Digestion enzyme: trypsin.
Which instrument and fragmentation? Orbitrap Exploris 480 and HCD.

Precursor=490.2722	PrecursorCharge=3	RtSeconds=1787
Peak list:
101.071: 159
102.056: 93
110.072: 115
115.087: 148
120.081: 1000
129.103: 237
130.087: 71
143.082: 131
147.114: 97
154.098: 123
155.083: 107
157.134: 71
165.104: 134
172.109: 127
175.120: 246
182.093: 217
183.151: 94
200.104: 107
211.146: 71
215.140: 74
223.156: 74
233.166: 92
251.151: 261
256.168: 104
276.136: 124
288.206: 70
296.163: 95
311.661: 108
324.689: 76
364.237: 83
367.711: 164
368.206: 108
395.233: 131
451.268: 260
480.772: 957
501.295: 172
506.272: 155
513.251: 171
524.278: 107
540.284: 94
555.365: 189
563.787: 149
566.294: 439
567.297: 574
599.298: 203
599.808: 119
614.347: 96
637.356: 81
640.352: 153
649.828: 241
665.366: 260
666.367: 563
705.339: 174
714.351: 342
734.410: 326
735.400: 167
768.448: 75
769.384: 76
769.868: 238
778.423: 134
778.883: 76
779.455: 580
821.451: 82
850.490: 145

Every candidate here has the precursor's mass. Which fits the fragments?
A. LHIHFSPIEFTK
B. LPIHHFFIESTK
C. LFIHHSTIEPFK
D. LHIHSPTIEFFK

The answer is A, LHIHFSPIEFTK.

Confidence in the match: 99%
Ions assigned: 102.056 Imm-E, 110.072 Imm-H, 120.081 Imm-F, 129.103 y1-H2O, 130.087 y1-NH3, 147.114 y1, 223.156 a2, 251.151 b2, 324.689 b5(2+), 364.237 b3, 367.711 y6(2+), 368.206 b6(2+), 395.233 y3, 501.295 b4, 506.272 y4-H2O, 524.278 y4, 637.356 y5, 734.410 y6, 735.400 b6, 821.451 y7